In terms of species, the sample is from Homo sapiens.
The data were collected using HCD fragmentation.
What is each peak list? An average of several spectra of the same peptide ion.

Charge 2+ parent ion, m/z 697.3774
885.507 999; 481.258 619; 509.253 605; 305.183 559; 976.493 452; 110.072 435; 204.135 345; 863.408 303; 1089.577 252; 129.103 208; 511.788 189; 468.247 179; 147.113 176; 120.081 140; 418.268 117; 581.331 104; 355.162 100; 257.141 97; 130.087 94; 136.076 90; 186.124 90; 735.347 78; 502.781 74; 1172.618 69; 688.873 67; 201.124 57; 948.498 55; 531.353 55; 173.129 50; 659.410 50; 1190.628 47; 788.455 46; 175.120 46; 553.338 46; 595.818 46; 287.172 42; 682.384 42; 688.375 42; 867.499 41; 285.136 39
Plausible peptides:
1. Q[-17.0265]LFHPEQLITGK [high]
2. Q[-17.0265]IFHPEQLITGK [very low]
Leucine and isoleucine cannot be told apart here.
Chemical formula: C65H100N16O18; Theoretical neutral mass: 1392.7402 Da; Share of listed intensity explained: 96%; Bond coverage: 9 of 11; Order not fixed by the main ion series: Q1-F3
Peak annotations, taking the likeliest candidate: 110.072 is imm H | 120.081 is imm F | 129.103 is y1-18 | 130.087 is y1-17 | 147.113 is y1 | 186.124 is y2-18 | 204.135 is y2 | 257.141 is int FH-28 | 285.136 is int FH | 287.172 is y3-18 | 305.183 is y3 | 355.162 is int PEQ | 418.268 is y4 | 468.247 is int PEQL | 481.258 is a4 | 502.781 is y9-18(2+) | 509.253 is b4 | 511.788 is y9(2+) | 531.353 is y5 | 581.331 is int PEQLI | 595.818 is b10(2+) | 659.410 is y6 | 682.384 is int PEQLIT | 688.375 is precursor-18(2+) | 688.873 is precursor-17(2+) | 735.347 is b6 | 788.455 is y7 | 863.408 is b7 | 867.499 is y8-18 | 885.507 is y8 | 948.498 is a8 | 976.493 is b8 | 1089.577 is b9 | 1172.618 is b10-18 | 1190.628 is b10